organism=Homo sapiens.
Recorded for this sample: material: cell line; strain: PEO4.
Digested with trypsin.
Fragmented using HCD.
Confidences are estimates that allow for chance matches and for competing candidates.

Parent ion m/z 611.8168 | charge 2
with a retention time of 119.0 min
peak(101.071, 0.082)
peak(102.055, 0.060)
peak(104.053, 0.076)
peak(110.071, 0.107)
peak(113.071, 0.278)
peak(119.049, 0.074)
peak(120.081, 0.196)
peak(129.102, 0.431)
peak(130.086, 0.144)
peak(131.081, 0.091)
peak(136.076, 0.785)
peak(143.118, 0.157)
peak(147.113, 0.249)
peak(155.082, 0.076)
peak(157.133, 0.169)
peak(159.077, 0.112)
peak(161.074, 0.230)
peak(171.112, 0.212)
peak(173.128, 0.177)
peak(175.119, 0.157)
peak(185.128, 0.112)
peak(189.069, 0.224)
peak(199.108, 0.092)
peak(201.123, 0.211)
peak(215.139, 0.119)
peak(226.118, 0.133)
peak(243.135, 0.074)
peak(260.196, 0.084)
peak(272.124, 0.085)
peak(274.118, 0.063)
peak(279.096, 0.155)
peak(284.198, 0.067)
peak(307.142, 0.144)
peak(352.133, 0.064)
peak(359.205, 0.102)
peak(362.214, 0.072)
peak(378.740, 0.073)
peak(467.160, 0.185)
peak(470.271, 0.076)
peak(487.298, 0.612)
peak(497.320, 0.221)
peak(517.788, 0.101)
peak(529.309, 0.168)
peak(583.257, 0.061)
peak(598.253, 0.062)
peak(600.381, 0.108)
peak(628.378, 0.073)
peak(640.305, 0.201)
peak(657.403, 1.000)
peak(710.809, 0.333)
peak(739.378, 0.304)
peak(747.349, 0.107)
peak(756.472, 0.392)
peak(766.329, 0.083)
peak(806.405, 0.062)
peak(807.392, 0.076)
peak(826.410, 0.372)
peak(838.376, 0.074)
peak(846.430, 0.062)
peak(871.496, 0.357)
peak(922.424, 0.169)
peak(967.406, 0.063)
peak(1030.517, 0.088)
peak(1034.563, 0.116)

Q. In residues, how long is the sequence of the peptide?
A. Residues: 11.

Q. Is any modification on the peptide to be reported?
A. Nope.

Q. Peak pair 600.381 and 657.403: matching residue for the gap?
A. Difference 57.022, in line with glycine (G) (residue mass 57.021).

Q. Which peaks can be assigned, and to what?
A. 147.113: y1 +K | 487.298: y4 +PSR | 600.381: y5 +L | 657.403: y6 +G | 756.472: y7 +V | 378.740: y7++ | 871.496: y8 +D | 1034.563: y9 +Y | 517.788: y9++ | 189.069: b2 +GM | 352.133: b3 +Y | 467.160: b4 +D | 129.102: y1-H2O | 130.086: y1-NH3 | 470.271: y4-NH3 | 161.074: a2 | 143.118: internal GL-CO | 171.112: internal GL | 272.124: internal DVG | 279.096: internal YD | 104.053: immonium M | 136.076: immonium Y

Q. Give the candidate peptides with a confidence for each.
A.
* GMYDVGLPSRK (99%)

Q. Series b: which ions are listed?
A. b2, b3 and b4.

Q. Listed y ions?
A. y1, y4, y5, y6, y7, y8 and y9.